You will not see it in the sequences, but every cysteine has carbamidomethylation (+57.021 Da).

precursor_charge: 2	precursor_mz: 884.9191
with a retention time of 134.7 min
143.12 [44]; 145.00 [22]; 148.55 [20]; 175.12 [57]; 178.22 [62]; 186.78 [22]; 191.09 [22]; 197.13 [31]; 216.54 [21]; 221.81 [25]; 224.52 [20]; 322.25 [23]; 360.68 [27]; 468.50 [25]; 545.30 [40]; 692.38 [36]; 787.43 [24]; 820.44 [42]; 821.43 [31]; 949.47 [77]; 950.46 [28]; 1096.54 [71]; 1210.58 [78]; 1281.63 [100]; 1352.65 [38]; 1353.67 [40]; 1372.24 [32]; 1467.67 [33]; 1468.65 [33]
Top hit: GIMDAANFEQFLQER - 99%
Modifications: none | Elemental formula: C77H117N21O25S | Monoisotopic mass: 1767.8250 Da | Error: -0.8 ppm | Intensity explained: 55% | Bond coverage: 10 of 14 | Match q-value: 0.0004 | Species: Homo sapiens | Measured neutral mass: 1767.824 Da | Cleavage: one end was not made by the enzyme | Order taken from the database: G1-M3, L12-E14
Interpreted peaks:
143.12 [44] = a2; 145.00 [22] = ?; 148.55 [20] = ?; 175.12 [57] = y1; 178.22 [62] = ?; 186.78 [22] = ?; 191.09 [22] = ?; 197.13 [31] = ?; 216.54 [21] = ?; 221.81 [25] = ?; 224.52 [20] = ?; 322.25 [23] = ?; 360.68 [27] = ?; 468.50 [25] = ?; 545.30 [40] = y4; 692.38 [36] = y5; 787.43 [24] = ?; 820.44 [42] = y6; 821.43 [31] = ?; 949.47 [77] = y7; 950.46 [28] = ?; 1096.54 [71] = y8; 1210.58 [78] = y9; 1281.63 [100] = y10; 1352.65 [38] = y11; 1353.67 [40] = ?; 1372.24 [32] = ?; 1467.67 [33] = y12; 1468.65 [33] = ?

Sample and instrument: Species sampled: Homo sapiens. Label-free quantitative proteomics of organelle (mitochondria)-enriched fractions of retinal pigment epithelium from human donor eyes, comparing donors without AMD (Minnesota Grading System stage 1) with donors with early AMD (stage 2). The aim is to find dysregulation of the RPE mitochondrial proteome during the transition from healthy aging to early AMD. The protease here was trypsin. Data were collected on Orbitrap Fusion Lumos.